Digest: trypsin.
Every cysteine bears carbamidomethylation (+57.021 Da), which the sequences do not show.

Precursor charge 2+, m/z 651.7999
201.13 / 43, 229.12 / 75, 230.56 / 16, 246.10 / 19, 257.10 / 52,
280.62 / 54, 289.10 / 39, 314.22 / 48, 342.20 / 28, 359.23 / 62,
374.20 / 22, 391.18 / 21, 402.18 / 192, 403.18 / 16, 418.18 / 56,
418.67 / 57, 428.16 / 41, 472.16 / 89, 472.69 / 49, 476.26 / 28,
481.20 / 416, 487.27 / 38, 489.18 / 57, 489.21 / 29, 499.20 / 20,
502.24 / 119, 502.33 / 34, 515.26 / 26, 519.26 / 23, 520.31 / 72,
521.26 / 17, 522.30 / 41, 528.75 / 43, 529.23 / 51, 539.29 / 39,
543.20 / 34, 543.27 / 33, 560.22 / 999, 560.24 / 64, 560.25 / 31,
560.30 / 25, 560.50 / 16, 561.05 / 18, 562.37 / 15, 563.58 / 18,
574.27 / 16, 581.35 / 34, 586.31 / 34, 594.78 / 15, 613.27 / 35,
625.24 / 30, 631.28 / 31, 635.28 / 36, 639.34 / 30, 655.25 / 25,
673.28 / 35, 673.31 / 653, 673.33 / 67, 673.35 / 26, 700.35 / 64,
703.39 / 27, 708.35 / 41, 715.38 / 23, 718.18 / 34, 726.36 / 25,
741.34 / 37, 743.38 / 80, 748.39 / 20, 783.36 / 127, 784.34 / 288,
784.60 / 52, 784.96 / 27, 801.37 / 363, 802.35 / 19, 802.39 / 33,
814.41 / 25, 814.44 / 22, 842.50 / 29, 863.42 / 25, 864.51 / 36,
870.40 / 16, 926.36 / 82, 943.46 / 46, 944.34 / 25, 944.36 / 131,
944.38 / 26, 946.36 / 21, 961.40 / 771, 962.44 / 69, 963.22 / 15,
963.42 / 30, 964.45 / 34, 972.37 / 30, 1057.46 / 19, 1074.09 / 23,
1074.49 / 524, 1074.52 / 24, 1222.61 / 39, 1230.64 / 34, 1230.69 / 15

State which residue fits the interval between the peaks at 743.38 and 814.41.
The residue matching the gap of 71.03 is alanine (A), residue mass 71.04.

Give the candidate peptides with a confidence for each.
{"DIICQIAY[+79.9663]AR": 0.99}

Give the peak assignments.
b2 (229.12), int. CQ (289.10), b3 (342.20), int. ICQ (402.18), y3-17 (472.16), y7-17(2+) (472.69), y7(2+) (481.20), y3 (489.18), b4 (502.24), int. IICQ (515.26), y8-17(2+) (529.23), y4-17 (543.20), y4 (560.22), b5-17 (613.27), y5 (673.31), a6 (715.38), b6-17 (726.36), b6 (743.38), y6-17 (784.34), y6 (801.37), b7 (814.41), y7-17 (944.36), y7 (961.40), b8 (1057.46), y8 (1074.49)

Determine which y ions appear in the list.
y3, y4, y5, y6, y7 and y8.

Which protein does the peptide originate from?
Large ribosomal subunit protein uL18 (RPL5, P46777), residues 59 to 68.